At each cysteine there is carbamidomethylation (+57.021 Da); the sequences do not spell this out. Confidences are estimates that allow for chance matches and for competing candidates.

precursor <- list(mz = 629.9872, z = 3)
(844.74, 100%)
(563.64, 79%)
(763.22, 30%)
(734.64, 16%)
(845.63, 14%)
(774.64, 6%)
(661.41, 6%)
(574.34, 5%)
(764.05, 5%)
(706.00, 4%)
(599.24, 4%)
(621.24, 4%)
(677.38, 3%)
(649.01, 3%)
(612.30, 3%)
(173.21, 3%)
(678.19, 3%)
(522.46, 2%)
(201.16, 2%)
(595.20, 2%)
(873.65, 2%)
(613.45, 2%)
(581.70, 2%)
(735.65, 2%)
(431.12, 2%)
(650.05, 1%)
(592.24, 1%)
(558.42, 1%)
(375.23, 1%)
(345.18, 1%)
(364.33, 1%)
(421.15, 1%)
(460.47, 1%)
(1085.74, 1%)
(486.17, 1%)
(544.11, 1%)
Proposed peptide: SIYGGGGPGVFNGNHVVTR
Confidence: 90%
Elemental formula: C83H126N26O25
Error: +0.5 ppm
Bonds covered: 7 of 18
Neutral mass: 1886.940 Da
Residues the ladder does not order: S1-I2, P8-V10, F11-R19
Labelled peaks: a2+ (173.21) | b2+ (201.16) | y9++ (522.46) | y17+++ (563.64) | b7-H2O+ (574.34) | b7+ (592.24) | y12++ (649.01) | a8+ (661.41) | y13++ (677.38) | y14++ (706.00) | y15++ (734.64) | y16++ (763.22) | y17++ (844.74)

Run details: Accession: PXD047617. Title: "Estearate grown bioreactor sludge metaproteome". Sample details: organism: bioreactor sludge metagenome; material: anaerobic bioreactor sludge; extract: SDS-PAGE gel fraction, trypsin digest; method: nanoLC-MS/MS, LTQ-Orbitrap. Proteins were proteolysed with trypsin. The peptide ions were fragmented by CID. Fragments were measured at unit resolution, so match them within 0.5 m/z.